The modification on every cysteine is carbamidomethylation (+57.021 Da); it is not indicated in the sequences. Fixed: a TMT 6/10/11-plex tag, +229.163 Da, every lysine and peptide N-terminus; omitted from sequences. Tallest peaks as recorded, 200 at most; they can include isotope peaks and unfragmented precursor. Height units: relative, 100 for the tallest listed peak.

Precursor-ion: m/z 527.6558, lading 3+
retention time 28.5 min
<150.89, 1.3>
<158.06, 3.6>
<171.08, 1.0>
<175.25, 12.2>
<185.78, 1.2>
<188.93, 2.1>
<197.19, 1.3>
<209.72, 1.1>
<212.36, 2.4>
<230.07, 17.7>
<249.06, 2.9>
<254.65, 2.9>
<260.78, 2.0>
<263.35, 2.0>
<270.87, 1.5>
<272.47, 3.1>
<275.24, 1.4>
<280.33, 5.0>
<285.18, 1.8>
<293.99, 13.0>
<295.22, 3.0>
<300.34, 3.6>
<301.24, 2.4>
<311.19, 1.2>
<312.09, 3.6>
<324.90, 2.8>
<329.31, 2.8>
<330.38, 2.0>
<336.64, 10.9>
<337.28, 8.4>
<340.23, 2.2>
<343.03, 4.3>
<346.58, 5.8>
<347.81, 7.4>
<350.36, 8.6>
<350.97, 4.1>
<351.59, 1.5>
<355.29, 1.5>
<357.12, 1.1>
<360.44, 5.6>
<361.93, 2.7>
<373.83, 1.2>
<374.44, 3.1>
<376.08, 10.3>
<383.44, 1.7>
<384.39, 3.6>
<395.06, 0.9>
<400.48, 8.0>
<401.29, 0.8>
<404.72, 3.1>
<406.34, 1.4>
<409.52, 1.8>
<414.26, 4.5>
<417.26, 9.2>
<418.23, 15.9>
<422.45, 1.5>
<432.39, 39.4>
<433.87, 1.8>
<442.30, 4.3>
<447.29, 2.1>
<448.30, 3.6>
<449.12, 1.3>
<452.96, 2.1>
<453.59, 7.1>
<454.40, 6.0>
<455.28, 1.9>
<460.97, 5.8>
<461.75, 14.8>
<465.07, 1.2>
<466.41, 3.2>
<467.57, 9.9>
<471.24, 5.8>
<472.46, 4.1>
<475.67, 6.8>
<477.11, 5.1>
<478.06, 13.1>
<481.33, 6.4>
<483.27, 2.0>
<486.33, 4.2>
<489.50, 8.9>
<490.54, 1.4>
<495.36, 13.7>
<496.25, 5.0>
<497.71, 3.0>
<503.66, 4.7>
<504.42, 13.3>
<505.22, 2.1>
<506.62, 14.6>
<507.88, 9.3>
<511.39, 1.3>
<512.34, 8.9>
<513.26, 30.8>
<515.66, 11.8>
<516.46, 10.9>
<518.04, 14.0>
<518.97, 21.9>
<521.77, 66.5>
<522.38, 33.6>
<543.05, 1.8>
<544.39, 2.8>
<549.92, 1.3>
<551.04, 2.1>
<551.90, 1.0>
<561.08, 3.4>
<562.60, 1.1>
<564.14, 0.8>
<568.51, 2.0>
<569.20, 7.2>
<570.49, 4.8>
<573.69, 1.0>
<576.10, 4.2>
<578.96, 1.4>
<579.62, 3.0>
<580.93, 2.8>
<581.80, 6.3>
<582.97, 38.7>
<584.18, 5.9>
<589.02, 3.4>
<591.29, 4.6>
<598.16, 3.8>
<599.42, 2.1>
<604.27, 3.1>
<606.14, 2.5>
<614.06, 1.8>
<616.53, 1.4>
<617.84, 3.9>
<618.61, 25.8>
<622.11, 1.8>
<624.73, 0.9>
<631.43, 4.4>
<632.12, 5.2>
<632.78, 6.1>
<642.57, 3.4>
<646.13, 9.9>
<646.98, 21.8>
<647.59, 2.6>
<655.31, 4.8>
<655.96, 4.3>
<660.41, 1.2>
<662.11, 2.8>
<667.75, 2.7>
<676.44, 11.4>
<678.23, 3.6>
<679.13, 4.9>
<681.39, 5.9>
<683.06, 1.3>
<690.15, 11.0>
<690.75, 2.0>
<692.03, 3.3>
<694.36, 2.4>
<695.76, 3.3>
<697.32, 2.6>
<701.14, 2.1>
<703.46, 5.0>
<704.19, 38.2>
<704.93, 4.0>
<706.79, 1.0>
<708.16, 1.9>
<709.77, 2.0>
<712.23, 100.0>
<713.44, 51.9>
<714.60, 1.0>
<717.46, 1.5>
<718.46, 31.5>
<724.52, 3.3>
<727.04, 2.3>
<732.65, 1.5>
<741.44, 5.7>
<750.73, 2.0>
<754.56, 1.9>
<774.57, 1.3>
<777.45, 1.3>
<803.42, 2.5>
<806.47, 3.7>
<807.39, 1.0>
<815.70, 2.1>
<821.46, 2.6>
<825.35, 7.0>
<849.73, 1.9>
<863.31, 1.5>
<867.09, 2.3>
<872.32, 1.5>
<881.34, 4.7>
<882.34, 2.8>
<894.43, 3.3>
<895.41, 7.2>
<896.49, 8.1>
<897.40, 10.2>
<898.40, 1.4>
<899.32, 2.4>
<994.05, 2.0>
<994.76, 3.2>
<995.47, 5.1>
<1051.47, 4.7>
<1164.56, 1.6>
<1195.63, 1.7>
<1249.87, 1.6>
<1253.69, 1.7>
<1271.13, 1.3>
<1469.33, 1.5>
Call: KIYSTLAGNR
Estimated confidence: firm
Modified residues: only the fixed ones | Elemental formula: C65[13C]8H123N17[15N]2O19 | Intensity explained: 23% | Protein's organism: Mus musculus
Peaks accounted for:
175.25,y1+
417.26,y4+
432.39,b3++ or y8-H2O++
521.77,parent-H2O+++
582.97,b6++
618.61,b7++
631.43,y6+
646.98,b8++
704.19,b9++
718.46,y7+

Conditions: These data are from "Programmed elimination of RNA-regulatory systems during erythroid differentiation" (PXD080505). The study's record names Homo sapiens and Mus musculus. Enzyme: trypsin. MS/MS fragmentation: CID. Fragment masses are of low resolution, good to about 0.5 m/z.